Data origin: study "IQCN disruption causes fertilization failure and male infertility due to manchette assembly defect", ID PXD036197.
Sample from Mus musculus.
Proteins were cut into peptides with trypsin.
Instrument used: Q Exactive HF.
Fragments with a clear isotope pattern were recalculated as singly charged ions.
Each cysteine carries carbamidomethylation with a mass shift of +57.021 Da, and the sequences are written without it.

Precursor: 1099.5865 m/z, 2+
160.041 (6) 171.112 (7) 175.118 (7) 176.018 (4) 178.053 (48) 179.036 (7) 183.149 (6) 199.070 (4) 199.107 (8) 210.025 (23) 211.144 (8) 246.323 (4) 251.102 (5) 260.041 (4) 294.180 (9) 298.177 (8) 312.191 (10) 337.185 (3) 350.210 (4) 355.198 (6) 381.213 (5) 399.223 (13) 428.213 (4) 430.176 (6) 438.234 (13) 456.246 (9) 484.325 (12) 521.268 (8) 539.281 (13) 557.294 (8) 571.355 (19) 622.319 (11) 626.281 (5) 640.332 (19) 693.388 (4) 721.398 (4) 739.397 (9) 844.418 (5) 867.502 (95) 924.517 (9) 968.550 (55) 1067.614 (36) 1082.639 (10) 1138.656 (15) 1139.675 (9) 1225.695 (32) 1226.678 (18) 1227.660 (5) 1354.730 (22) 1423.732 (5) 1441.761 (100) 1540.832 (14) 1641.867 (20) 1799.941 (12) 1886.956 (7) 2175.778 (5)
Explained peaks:
* 171.112 = a2+
* 175.118 = y1+
* 183.149 = internal-PL-CO
* 199.107 = b2+
* 211.144 = internal-PL
* 294.180 = b3-H2O+
* 298.177 = internal-PLS
* 312.191 = b3+
* 355.198 = internal-PLSG
* 381.213 = b4-H2O+
* 399.223 = b4+
* 438.234 = b5-H2O+
* 456.246 = b5+
* 484.325 = y4+
* 539.281 = b6-H2O+
* 557.294 = b6+
* 571.355 = y5+
* 640.332 = b7-H2O+
* 739.397 = b8-H2O+
* 867.502 = y8+
* 968.550 = y9+
* 1067.614 = y10+
* 1138.656 = y11+
* 1225.695 = y12+
* 1354.730 = y13+
* 1423.732 = y14-H2O+
* 1441.761 = y14+
* 1540.832 = y15+
* 1641.867 = y16+
* 1799.941 = y18+
* 1886.956 = y19+
Top hit: TPLSGTTVSESAVTPAQSPVLR [confident, 99%]
Modified residues: none | Monoisotopic mass: 2197.1590 Da | Precursor error: -0.3 ppm | Matched intensity: 73% | Bonds covered: 16 of 21 | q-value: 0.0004 | From protein: Polypyrimidine tract-binding protein 2 (Ptbp2, Q91Z31) | Cleavage: one end was not made by the enzyme | Order taken from the database: T1-P2, P15-Q17, P19-L21